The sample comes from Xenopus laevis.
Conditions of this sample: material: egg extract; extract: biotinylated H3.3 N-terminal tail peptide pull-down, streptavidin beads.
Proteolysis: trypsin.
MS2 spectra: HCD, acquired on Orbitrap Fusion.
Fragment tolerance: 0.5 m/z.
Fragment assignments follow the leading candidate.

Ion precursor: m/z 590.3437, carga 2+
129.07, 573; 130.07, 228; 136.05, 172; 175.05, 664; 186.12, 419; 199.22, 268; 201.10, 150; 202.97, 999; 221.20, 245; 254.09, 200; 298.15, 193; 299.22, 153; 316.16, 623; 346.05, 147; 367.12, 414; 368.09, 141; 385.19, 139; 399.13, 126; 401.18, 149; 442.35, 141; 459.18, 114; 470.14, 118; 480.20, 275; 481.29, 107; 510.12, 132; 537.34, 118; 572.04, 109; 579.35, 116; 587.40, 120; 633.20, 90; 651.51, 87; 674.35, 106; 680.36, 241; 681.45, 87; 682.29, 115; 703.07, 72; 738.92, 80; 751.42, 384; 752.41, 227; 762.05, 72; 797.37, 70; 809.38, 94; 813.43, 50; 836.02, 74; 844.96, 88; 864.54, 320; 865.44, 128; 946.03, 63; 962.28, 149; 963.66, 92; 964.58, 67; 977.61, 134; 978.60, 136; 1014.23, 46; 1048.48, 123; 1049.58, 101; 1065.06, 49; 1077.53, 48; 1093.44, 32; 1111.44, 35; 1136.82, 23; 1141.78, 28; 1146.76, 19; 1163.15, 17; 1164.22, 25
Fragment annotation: 367.12 y3+ +GKY, 480.20 y4+ +L, 579.35 y5+ +V, 680.36 y6+ +T, 751.42 y7+ +A, 864.54 y8+ +L, 977.61 y9+ +L, 1048.48 y10+ +A, 202.97 b2+ +MA, 316.16 b3+ +L, 813.43 b8+, 298.15 b3-H2O+, 682.29 b7-H2O+, 175.05 a2+, 401.18 a4+, 136.05 immonium Y, 368.09 y3+ isotope, 481.29 y4+ isotope, 681.45 y6+ isotope, 752.41 y7+ isotope, 865.44 y8+ isotope, 1049.58 y10+ isotope
Peptide matches:
* MALLATVLGKY | 99%
PTMs: none; Chemical formula: C55H94N12O14S; Monoisotopic mass: 1178.6733 Da; Cleavages seen: 8 of 10; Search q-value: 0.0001; Order taken from the database: G9-Y11